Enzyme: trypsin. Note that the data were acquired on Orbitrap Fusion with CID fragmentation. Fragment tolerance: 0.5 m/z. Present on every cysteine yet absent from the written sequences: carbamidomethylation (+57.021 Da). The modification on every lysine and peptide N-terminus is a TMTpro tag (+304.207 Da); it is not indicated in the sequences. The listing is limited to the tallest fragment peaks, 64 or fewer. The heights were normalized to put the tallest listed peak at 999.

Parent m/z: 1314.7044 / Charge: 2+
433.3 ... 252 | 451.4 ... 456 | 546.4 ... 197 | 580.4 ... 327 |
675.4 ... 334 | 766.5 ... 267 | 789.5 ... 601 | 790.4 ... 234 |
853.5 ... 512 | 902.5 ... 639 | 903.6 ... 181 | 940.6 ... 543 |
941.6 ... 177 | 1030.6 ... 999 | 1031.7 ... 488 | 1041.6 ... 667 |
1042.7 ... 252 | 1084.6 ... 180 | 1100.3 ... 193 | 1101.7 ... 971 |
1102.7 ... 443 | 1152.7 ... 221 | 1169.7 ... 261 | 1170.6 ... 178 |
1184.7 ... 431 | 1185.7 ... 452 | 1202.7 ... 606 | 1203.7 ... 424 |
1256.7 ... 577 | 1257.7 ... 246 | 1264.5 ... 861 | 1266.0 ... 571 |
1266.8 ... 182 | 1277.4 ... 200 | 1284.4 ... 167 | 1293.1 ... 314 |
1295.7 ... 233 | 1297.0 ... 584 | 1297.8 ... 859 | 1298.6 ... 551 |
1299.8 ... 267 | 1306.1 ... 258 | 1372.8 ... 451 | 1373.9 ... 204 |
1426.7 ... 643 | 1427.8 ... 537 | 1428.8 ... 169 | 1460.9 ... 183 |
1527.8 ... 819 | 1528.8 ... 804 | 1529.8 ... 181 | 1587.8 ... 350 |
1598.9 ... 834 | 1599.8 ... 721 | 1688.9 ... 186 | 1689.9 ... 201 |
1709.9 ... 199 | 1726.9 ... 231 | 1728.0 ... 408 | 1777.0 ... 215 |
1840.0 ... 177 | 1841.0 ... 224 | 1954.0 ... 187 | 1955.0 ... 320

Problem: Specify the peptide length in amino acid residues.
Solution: 18 residues in total.

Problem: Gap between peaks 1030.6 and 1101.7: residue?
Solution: Taking the difference yields 71.1, in agreement with alanine (A), residue mass 71.0.

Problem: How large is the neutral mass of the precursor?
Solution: Taking the proton mass 1.00728 off the m/z and then multiplying by 2 gives 2627.394 Da.

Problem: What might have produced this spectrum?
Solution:
#1 QIENLQATLGSQTSSWEK (0.99)

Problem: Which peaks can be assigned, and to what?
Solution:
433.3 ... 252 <b1> | 451.4 ... 456 <y1> | 546.4 ... 197 <b2> | 580.4 ... 327 <y2> |
675.4 ... 334 <b3> | 766.5 ... 267 <y3> | 789.5 ... 601 <b4> | 790.4 ... 234 <b4 13C> |
853.5 ... 512 <y4> | 902.5 ... 639 <b5> | 903.6 ... 181 <b5 13C> | 940.6 ... 543 <y5> |
941.6 ... 177 <y5 13C> | 1030.6 ... 999 <b6> | 1031.7 ... 488 <b6 13C> | 1041.6 ... 667 <y6> |
1042.7 ... 252 <y6 13C> | 1084.6 ... 180 <b7-NH3> | 1100.3 ... 193 <n/a> | 1101.7 ... 971 <b7> |
1102.7 ... 443 <b7 13C> | 1152.7 ... 221 <y7-NH3> | 1169.7 ... 261 <y7> | 1170.6 ... 178 <y7 13C> |
1184.7 ... 431 <b8-H2O> | 1185.7 ... 452 <b8-NH3> | 1202.7 ... 606 <b8> | 1203.7 ... 424 <b8 13C> |
1256.7 ... 577 <y8> | 1257.7 ... 246 <y8 13C> | 1264.5 ... 861 <n/a> | 1266.0 ... 571 <n/a> |
1266.8 ... 182 <n/a> | 1277.4 ... 200 <n/a> | 1284.4 ... 167 <n/a> | 1293.1 ... 314 <n/a> |
1295.7 ... 233 <y9-H2O> | 1297.0 ... 584 <n/a> | 1297.8 ... 859 <b9-H2O> | 1298.6 ... 551 <b9-H2O 13C> |
1299.8 ... 267 <n/a> | 1306.1 ... 258 <n/a> | 1372.8 ... 451 <b10> | 1373.9 ... 204 <b10 13C> |
1426.7 ... 643 <y10> | 1427.8 ... 537 <y10 13C> | 1428.8 ... 169 <n/a> | 1460.9 ... 183 <n/a> |
1527.8 ... 819 <y11> | 1528.8 ... 804 <y11 13C> | 1529.8 ... 181 <n/a> | 1587.8 ... 350 <b12> |
1598.9 ... 834 <y12> | 1599.8 ... 721 <y12 13C> | 1688.9 ... 186 <b13> | 1689.9 ... 201 <b13 13C> |
1709.9 ... 199 <y13-NH3> | 1726.9 ... 231 <y13> | 1728.0 ... 408 <n/a> | 1777.0 ... 215 <n/a> |
1840.0 ... 177 <y14> | 1841.0 ... 224 <y14 13C> | 1954.0 ... 187 <y15> | 1955.0 ... 320 <n/a>

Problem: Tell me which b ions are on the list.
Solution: b1, b2, b3, b4, b5, b6, b7, b8, b10, b12 and b13.

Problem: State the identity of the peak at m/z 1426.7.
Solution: For m/z 1426.7, the assignment is y10: the last 10 residues (LGSQTSSWEK), charge 1+.

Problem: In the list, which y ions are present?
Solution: y1, y2, y3, y4, y5, y6, y7, y8, y10, y11, y12, y13, y14 and y15.